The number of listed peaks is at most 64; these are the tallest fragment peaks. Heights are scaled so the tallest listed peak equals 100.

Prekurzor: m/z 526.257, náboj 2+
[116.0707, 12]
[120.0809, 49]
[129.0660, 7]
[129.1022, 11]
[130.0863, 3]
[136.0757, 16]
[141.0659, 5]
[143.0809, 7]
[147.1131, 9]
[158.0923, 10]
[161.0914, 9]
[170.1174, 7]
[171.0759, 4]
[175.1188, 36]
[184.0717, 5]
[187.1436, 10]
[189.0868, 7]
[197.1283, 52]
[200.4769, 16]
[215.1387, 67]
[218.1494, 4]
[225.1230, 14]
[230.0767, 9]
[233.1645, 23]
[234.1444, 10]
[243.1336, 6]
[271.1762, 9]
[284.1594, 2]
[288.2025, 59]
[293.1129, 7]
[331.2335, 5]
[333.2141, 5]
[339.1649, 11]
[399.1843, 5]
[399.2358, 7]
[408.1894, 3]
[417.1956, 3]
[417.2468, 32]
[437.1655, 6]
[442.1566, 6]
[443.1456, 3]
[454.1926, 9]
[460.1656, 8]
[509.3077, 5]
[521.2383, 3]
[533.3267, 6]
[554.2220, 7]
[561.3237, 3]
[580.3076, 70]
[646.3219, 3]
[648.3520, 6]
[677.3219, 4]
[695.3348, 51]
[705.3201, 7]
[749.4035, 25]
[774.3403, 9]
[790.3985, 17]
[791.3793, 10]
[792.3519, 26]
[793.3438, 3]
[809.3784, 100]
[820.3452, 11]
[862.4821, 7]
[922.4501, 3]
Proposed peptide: ELNDYEIR
Certainty: secure
Mods: none
Chemical formula: C45H70N12O17
Share of listed intensity explained: 56%
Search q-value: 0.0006
Protein: Heterogeneous nuclear ribonucleoprotein R isoform X2 (LOC408775, A0A7M7L337)
Organism: Apis mellifera
Observed mass: 1050.499 Da
Order not shown by the fragments: E1-L2
Matched peaks: [(136.0757, "Imm-Y"), (158.0923, "y(1)-NH3"), (175.1188, "y(1)"), (215.1387, "a(2)"), (225.1230, "b(2)-H2O"), (230.0767, "int. ND"), (243.1336, "b(2)"), (271.1762, "y(2)-NH3"), (288.2025, "y(2)"), (293.1129, "int. YE"), (339.1649, "b(3)-H2O"), (399.2358, "y(3)-H2O"), (417.2468, "y(3)"), (454.1926, "b(4)-H2O"), (580.3076, "y(4)"), (677.3219, "y(5)-H2O"), (695.3348, "y(5)"), (792.3519, "y(6)-NH3"), (809.3784, "y(6)")]
Likely also present: STLTDSLVSK, 2+, precursor 525.79. Ions: y(1) 147.1131, b(2) 189.0868, y(2) 234.1444, y(3) 333.2141, y(5) 533.3267, y(6) 648.3520, y(7) 749.4035, y(8) 862.4821

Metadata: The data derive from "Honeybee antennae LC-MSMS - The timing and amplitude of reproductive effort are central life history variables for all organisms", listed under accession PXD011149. Origin (species): Apis mellifera. Proteins were subjected to digestion with trypsin. The instrument was Q Exactive.